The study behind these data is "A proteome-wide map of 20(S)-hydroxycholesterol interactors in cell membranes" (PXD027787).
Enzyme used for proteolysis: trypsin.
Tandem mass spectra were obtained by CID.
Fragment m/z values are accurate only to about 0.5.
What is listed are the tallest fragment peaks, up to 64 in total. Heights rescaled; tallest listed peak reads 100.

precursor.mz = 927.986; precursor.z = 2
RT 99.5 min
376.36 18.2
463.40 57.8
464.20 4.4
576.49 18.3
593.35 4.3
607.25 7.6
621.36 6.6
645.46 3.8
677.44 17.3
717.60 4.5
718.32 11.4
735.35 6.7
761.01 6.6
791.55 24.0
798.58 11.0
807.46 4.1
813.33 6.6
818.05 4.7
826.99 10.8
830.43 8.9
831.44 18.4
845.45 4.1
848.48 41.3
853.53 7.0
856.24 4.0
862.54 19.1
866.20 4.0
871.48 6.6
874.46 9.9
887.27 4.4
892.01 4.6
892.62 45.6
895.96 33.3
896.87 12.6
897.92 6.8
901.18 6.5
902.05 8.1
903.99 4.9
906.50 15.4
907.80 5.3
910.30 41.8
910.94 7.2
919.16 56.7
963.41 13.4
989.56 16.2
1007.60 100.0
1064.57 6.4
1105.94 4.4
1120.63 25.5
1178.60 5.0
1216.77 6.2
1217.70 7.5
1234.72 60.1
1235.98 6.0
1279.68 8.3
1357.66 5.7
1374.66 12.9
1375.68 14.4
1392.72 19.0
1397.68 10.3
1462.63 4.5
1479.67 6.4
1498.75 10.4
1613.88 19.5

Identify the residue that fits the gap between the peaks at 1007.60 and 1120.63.
The gap amounts to 113.03; the matching residue is leucine or isoleucine (L/I) at residue mass 113.08.

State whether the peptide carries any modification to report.
Yes, it has a TMT 6/10/11-plex tag on K14.

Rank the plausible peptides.
LQDTYNLDTNTISK(tmt) [high, 99%]

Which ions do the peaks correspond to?
376.36 y1 | 463.40 y2 | 576.49 y3 | 677.44 y4 | 791.55 y5 | 892.62 y6 | 1007.60 y7 | 1120.63 y8 | 1234.72 y9 | 1397.68 y10 | 1498.75 y11 | 1613.88 y12 | 807.46 y12^2+ | 871.48 y13^2+ | 621.36 b5 | 735.35 b6 | 848.48 b7 | 963.41 b8 | 1064.57 b9 | 1178.60 b10 | 1279.68 b11 | 1392.72 b12 | 1479.67 b13 | 989.56 y7-18 | 1216.77 y9-18 | 1217.70 y9-17 | 798.58 y12-18^2+ | 862.54 y13-18^2+ | 718.32 b6-17 | 830.43 b7-18 | 831.44 b7-17 | 1374.66 b12-18 | 1375.68 b12-17 | 1462.63 b13-17 | 593.35 a5 | 919.16 precursor-18^2+

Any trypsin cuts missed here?
No missed sites.

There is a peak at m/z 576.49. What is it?
The ion y3 gives the peak at m/z 576.49; it corresponds to the last 3 residues (ISK), charge 1+.

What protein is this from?
Prolyl 4-hydroxylase subunit alpha-1 (P4ha1, Q60715), residues 137 to 150.

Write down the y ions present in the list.
y1, y2, y3, y4, y5, y6, y7, y8, y9, y10, y11, y12 and y13.